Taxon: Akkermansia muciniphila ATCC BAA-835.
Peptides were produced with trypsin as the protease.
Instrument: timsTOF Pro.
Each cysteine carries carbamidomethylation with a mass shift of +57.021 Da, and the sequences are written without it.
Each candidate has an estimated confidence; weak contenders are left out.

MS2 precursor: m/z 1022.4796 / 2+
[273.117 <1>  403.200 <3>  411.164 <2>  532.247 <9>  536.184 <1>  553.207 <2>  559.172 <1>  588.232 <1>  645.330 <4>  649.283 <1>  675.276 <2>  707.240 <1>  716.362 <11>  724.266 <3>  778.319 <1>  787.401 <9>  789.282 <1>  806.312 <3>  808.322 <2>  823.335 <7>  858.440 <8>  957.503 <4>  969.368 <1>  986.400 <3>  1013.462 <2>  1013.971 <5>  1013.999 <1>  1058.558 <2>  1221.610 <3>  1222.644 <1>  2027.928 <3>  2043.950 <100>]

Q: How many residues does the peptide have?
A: It contains 19 residues.

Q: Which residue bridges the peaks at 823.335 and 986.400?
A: Taking the difference yields 163.065, in agreement with tyrosine (Y), residue mass 163.063.

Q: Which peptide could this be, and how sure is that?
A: MSGYNGNVYTVAAALENNR 99%

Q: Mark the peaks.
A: 403.200 = y3, 532.247 = y4, 536.184 = b5-NH3, 553.207 = b5, 645.330 = y5, 707.240 = b7-NH3, 716.362 = y6, 724.266 = b7, 787.401 = y7, 806.312 = b8-NH3, 823.335 = b8, 858.440 = y8, 957.503 = y9, 969.368 = b9-NH3, 986.400 = b9, 1013.462 = prec-H2O 2+, 1013.971 = prec-NH3 2+, 1058.558 = y10, 1221.610 = y11, 2043.950 = prec

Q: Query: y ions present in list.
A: y3, y4, y5, y6, y7, y8, y9, y10 and y11.

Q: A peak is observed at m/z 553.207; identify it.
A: m/z 553.207 is identified as b5, representing the first 5 residues (MSGYN), charge 1+.

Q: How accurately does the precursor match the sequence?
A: By calculation the m/z is 1022.4813, which means an error of -1.6 ppm.

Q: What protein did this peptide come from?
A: Outer membrane autotransporter barrel domain protein (Amuc_0687, B2UPY9), residues 663 to 681.